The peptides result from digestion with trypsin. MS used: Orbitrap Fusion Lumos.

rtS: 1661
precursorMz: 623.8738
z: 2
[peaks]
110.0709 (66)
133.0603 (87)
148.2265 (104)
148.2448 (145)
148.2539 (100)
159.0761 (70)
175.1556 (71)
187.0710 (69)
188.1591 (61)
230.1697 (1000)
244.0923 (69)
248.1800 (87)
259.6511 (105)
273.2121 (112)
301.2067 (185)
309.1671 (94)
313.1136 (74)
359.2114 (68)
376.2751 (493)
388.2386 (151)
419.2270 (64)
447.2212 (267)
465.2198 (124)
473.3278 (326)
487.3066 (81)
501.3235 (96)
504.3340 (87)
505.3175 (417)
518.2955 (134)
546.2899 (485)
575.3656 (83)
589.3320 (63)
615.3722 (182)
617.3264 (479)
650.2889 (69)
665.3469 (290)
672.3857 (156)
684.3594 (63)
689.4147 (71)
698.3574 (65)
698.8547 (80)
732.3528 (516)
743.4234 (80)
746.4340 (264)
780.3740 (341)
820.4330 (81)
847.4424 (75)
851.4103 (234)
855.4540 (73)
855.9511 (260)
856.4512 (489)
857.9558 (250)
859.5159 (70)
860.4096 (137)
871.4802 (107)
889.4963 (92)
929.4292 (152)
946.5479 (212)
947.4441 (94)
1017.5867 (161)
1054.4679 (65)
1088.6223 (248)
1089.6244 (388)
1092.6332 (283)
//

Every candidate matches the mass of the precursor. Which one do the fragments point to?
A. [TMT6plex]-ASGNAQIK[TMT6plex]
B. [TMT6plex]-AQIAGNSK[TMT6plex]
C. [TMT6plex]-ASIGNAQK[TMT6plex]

Choice C, [TMT6plex]-ASIGNAQK[TMT6plex].

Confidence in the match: 0.90
Identified fragments: 376.2751 [y1] | 504.3340 [y2] | 575.3656 [y3] | 689.4147 [y4] | 746.4340 [y5] | 859.5159 [y6] | 946.5479 [y7] | 301.2067 [b1] | 388.2386 [b2] | 501.3235 [b3] | 672.3857 [b5] | 743.4234 [b6] | 871.4802 [b7] | 487.3066 [y2-NH3] | 273.2121 [a1] | 473.3278 [a3] | 230.1697 [whole tag]